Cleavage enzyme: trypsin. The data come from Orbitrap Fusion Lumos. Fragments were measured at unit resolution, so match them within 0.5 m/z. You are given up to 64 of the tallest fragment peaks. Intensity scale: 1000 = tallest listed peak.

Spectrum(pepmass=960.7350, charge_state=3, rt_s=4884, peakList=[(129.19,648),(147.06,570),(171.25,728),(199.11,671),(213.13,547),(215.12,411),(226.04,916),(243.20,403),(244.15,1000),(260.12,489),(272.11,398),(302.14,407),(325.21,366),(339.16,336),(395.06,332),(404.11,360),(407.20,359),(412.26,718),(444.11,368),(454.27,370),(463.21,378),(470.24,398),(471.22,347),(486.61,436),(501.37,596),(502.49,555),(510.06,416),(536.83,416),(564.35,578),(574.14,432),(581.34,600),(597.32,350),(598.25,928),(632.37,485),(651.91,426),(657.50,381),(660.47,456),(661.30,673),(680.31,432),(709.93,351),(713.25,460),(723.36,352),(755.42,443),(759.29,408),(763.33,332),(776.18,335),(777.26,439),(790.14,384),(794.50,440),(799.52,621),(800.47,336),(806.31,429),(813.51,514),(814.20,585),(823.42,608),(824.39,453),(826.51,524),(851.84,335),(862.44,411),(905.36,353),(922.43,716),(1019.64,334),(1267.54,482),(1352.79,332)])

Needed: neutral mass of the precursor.
By the relation M = (m/z − 1.00728) × 3, M is 2879.183 Da.

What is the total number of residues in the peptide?
Its length is 24 residues.

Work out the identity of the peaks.
y_1	147.06
y_2	260.12
y_3	407.20
y_4	574.14
y_6	759.29
b_4	470.24
b_5	598.25
b_7	823.42
b_7++	412.26
b_8	922.43
y_6-H3PO4	661.30

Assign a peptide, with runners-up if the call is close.
KLNNQPQVETEANEES(+79.97)DDANS(+79.97)M(+15.99)IK (90%) / KLNNQPQVET(+79.97)EANEESDDANS(+79.97)M(+15.99)IK (10%)
The doubt is over which residue is modified.